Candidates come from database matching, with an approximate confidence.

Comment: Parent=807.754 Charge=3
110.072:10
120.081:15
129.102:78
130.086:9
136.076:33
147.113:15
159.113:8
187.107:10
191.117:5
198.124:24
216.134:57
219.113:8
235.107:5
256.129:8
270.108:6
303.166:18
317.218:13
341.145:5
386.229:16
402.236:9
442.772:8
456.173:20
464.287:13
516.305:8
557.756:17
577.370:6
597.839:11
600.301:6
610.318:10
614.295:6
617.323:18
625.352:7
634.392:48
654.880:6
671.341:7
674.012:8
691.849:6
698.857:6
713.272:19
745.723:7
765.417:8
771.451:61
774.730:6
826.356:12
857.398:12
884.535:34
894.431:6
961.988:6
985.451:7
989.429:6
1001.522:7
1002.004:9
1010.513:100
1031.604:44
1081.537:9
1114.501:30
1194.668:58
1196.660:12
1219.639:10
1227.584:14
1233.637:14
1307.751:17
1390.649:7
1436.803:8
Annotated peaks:
- 147.113: y1 +K
- 317.218: y3 +GI
- 159.113: y3^2
- 464.287: y4 +F
- 577.370: y5 +L
- 634.392: y6 +G
- 771.451: y7 +H
- 386.229: y7^2
- 884.535: y8 +I
- 442.772: y8^2
- 1031.604: y9 +F
- 516.305: y9^2
- 1194.668: y10 +Y
- 597.839: y10^2
- 1307.751: y11 +I
- 1436.803: y12 +E
- 961.988: y17^2
- 1010.513: y18^2 +P
- 745.723: y20^3 +SK
- 774.730: y21^3 +S
- 187.107: b2 +VS
- 402.236: b4 +SK
- 671.341: b7 +PGD
- 857.398: b9 +AD
- 985.451: b10 +Q
- 1114.501: b11 +E
- 557.756: b11^2
- 1227.584: b12 +I
- 614.295: b12^2
- 1390.649: b13 +Y
- 894.431: b16^2 +FIH
- 1081.537: b20^2
- 129.102: y1-H2O
- 130.086: y1-NH3
- 1002.004: y18-NH3^2
- 256.129: b3-H2O
- 198.124: int. SK-H2O
- 216.134: int. SK
- 270.108: int. PGD
- 303.166: int. SSK
- 341.145: int. PGDA
- 456.173: int. PGDAD
- 110.072: imm. H
- 120.081: imm. F
- 136.076: imm. Y
Putative peptide: VSSKPGDADQEIYFIHGLFGIK, secure
Modified residues: none
Molecular formula: C112H169N27O33
Cleavages seen: 18 of 21
Neutral mass: 2420.240 Da

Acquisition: The sample was obtained from Homo sapiens. The digest was prepared with trypsin. Ions fragmented via HCD.